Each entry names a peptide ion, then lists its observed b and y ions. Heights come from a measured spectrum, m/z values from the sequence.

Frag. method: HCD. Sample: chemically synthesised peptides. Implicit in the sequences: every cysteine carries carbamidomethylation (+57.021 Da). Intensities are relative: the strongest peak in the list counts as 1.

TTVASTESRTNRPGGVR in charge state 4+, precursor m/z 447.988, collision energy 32
175.119/0.02 <y1>
203.103/0.10 <b2>
367.207/0.07 <y10(3+)>
428.741/0.01 <y8(2+)>
443.904/0.03 <y12(3+)>
467.235/0.01 <b9(2+)>
472.915/0.21 <y13(3+)>
485.283/0.07 <y5>
496.594/0.85 <y14(3+)>
529.617/1.00 <y15(3+)>
563.299/0.19 <y16(3+)>
701.358/0.03 <b13(2+)>
708.869/0.03 <y13(2+)>
744.387/0.03 <y14(2+)>

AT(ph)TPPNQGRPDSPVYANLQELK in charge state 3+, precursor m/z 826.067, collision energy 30
147.113/0.09 <y1>
260.197/0.15 <y2>
389.239/0.09 <y3>
517.298/0.06 <y4>
587.827/0.09 <y10(2+)>
630.382/0.03 <y5>
744.425/0.12 <y6>
815.462/0.18 <y7>
843.944/0.24 <y15(2+)>
907.973/0.06 <y16(2+)>
964.995/0.12 <y17(2+)>
978.525/0.21 <y8>
1013.521/0.88 <y18(2+)>
1062.048/1.00 <y19(2+)>
1077.594/0.06 <y9>
1112.572/0.06 <y20(2+)>
1174.647/0.06 <y10>
1261.679/0.09 <y11>

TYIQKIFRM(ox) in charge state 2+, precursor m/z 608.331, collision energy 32
166.053/0.07 <y1>
265.118/1.00 <b2>
322.154/0.07 <y2>
355.705/0.04 <y5(2+)>
378.202/0.17 <b3>
419.734/0.06 <y6(2+)>
469.223/0.23 <y3>
476.276/0.27 <y7(2+)>
506.261/0.04 <b4>
525.808/0.14 <b8(2+)>
557.807/0.12 <y8(2+)>
582.307/0.39 <y4>
634.356/0.02 <b5>
710.402/0.47 <y5>
747.440/0.08 <b6>
838.460/0.48 <y6>
894.508/0.01 <b7>
951.544/0.26 <y7>
1050.609/0.02 <b8>

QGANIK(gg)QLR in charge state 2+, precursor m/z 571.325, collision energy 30
175.119/0.33 <y1>
186.087/0.16 <b2>
257.124/0.10 <b3>
288.203/0.23 <y2>
329.703/0.02 <y4(2+)>
371.167/0.04 <b4>
386.245/0.11 <y5(2+)>
416.262/0.55 <y3>
443.267/0.08 <y6(2+)>
478.785/0.07 <y7(2+)>
507.296/0.05 <y8(2+)>
658.399/1.00 <y4>
726.389/0.02 <b6>
771.484/0.33 <y5>
885.526/0.26 <y6>
956.564/0.15 <y7>
967.532/0.02 <b8>
1013.585/0.16 <y8>

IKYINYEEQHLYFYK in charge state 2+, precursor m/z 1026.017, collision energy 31
147.113/0.24 <y1>
242.186/0.76 <b2>
310.176/0.64 <y2>
405.250/1.00 <b3>
457.245/0.69 <y3>
518.334/0.19 <b4>
620.308/0.65 <y4>
628.801/0.02 <y9(2+)>
632.377/0.10 <b5>
659.825/0.20 <b10(2+)>
710.333/0.09 <y10(2+)>
716.367/0.22 <b11(2+)>
733.392/0.29 <y5>
767.354/0.13 <y11(2+)>
795.440/0.09 <b6>
797.899/0.22 <b12(2+)>
823.896/0.11 <y12(2+)>
870.451/0.33 <y6>
871.433/0.28 <b13(2+)>
905.428/0.40 <y13(2+)>
924.483/0.06 <b7>
952.965/0.08 <b14(2+)>
969.475/0.23 <y14(2+)>
998.509/0.16 <y7>
1053.525/0.04 <b8>
1127.552/0.24 <y8>
1181.584/0.07 <b9>
1256.595/0.41 <y9>
1318.643/0.16 <b10>
1419.658/0.34 <y10>
1431.727/0.18 <b11>
1533.701/0.63 <y11>
1594.790/0.15 <b12>
1646.785/0.31 <y12>
1741.858/0.06 <b13>
1809.848/0.23 <y13>

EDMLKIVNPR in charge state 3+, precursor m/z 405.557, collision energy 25
136.589/0.07 <y2(2+)>
175.119/0.18 <y1>
193.611/0.03 <y3(2+)>
243.145/0.03 <y4(2+)>
245.077/0.07 <b2>
272.172/0.74 <y2>
299.687/0.02 <y5(2+)>
363.735/0.72 <y6(2+)>
376.117/0.03 <b3>
386.215/1.00 <y3>
420.277/0.54 <y7(2+)>
485.283/0.75 <y4>
485.797/0.40 <y8(2+)>
543.310/0.28 <y9(2+)>
598.367/0.58 <y5>
726.462/0.13 <y6>
839.546/0.03 <y7>

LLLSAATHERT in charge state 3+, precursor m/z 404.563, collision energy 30
120.066/0.17 <y1>
227.175/0.50 <b2>
271.638/0.16 <y4(2+)>
276.167/0.12 <y2>
322.162/0.22 <y5(2+)>
357.680/0.33 <y6(2+)>
393.199/0.45 <y7(2+)>
405.209/0.41 <y3>
436.715/1.00 <y8(2+)>
493.257/0.58 <y9(2+)>
542.268/0.45 <y4>
549.799/0.09 <y10(2+)>
643.316/0.49 <y5>
714.353/0.47 <y6>
785.390/0.44 <y7>
872.422/0.73 <y8>
985.506/0.03 <y9>

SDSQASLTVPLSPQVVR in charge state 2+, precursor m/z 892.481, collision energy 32
175.119/0.03 <y1>
203.066/0.04 <b2>
274.187/0.02 <y2>
290.098/0.01 <b3>
418.157/0.03 <b4>
489.194/0.07 <b5>
576.226/0.03 <b6>
598.367/0.07 <y5>
685.399/0.04 <y6>
689.310/0.02 <b7>
790.358/0.01 <b8>
798.483/0.01 <y7>
895.536/1.00 <y8>
994.604/0.17 <y9>
1095.652/0.30 <y10>
1208.736/0.08 <y11>
1295.768/0.15 <y12>
1366.805/0.05 <y13>

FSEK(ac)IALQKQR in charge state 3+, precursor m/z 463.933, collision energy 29
175.119/0.10 <y1>
235.108/0.12 <b2>
303.178/0.08 <y2>
336.711/0.04 <y5(2+)>
372.230/0.13 <y6(2+)>
428.772/0.14 <y7(2+)>
431.272/0.19 <y3>
513.825/0.37 <y8(2+)>
534.256/0.04 <b4>
559.331/0.33 <y4>
578.346/0.40 <y9(2+)>
621.862/1.00 <y10(2+)>
647.340/0.02 <b5>
672.415/0.21 <y5>
718.377/0.02 <b6>
743.452/0.46 <y6>
856.536/0.27 <y7>
1026.642/0.03 <y8>

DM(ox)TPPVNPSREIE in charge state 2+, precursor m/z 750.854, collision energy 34
148.060/0.03 <y1>
261.145/0.01 <y2>
263.070/0.29 <b2>
364.117/0.09 <b3>
520.772/0.09 <y9(2+)>
546.288/0.02 <y4>
569.299/1.00 <y10(2+)>
619.822/0.02 <y11(2+)>
633.320/0.02 <y5>
730.373/0.26 <y6>
844.416/0.19 <y7>
943.484/0.05 <y8>
1040.537/0.21 <y9>
1137.590/0.25 <y10>
1238.638/0.04 <y11>

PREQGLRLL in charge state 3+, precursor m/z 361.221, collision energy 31
132.102/0.25 <y1>
192.106/0.15 <b3(2+)>
245.186/0.16 <y2>
254.161/0.98 <b2>
383.204/0.30 <b3>
401.287/1.00 <y3>
419.238/0.69 <b7(2+)>
475.780/0.20 <b8(2+)>
492.801/0.84 <y8(2+)>
514.371/0.38 <y4>
568.284/0.40 <b5>
571.393/0.96 <y5>
699.451/0.15 <y6>

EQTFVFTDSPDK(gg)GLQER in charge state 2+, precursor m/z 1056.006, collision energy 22
175.119/0.10 <y1>
258.108/0.10 <b2>
304.162/0.07 <y2>
359.156/0.14 <b3>
432.220/0.20 <y3>
506.225/0.22 <b4>
602.326/0.29 <y5>
605.293/0.47 <b5>
752.361/0.21 <b6>
753.863/0.08 <y12(2+)>
803.397/0.07 <y13(2+)>
844.464/0.24 <y6>
853.409/0.11 <b7>
876.931/0.29 <y14(2+)>
927.455/0.53 <y15(2+)>
959.490/0.05 <y7>
968.436/0.23 <b8>
991.484/0.13 <y16(2+)>
1143.575/0.78 <y9>
1258.602/0.50 <y10>
1267.548/0.09 <b11>
1359.650/0.80 <y11>
1506.718/1.00 <y12>
1509.686/0.12 <b12>
1605.787/0.22 <y13>
1853.903/0.05 <y15>

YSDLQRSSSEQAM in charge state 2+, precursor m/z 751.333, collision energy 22
150.058/0.12 <y1>
221.095/0.25 <y2>
251.103/0.07 <b2>
349.154/0.14 <y3>
366.130/0.12 <b3>
478.197/0.03 <y4>
479.214/0.04 <b4>
565.229/0.03 <y5>
568.772/0.02 <y10(2+)>
577.260/0.09 <b10(2+)>
607.272/0.06 <b5>
626.285/0.02 <y11(2+)>
641.289/0.82 <b11(2+)>
652.261/0.02 <y6>
669.801/0.02 <y12(2+)>
676.807/1.00 <b12(2+)>
739.293/0.04 <y7>
763.373/0.10 <b6>
850.405/0.05 <b7>
895.394/0.08 <y8>
937.437/0.10 <b8>
1023.452/0.08 <y9>
1024.469/0.12 <b9>
1136.536/0.03 <y10>
1153.512/0.24 <b10>
1251.563/0.04 <y11>
1281.571/0.16 <b11>
1338.595/0.01 <y12>
1352.608/0.04 <b12>

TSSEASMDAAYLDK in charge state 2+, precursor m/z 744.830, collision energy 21
147.113/0.16 <y1>
189.087/0.38 <b2>
262.140/0.19 <y2>
375.224/0.25 <y3>
405.162/0.17 <b4>
476.199/0.27 <b5>
538.287/0.26 <y4>
563.231/0.08 <b6>
609.324/0.15 <y5>
650.790/0.36 <y12(2+)>
694.271/0.13 <b7>
795.388/0.50 <y7>
880.335/0.06 <b9>
926.429/0.42 <y8>
1013.461/1.00 <y9>
1084.498/0.63 <y10>
1213.541/0.29 <y11>
1227.520/0.10 <b12>
1300.573/0.28 <y12>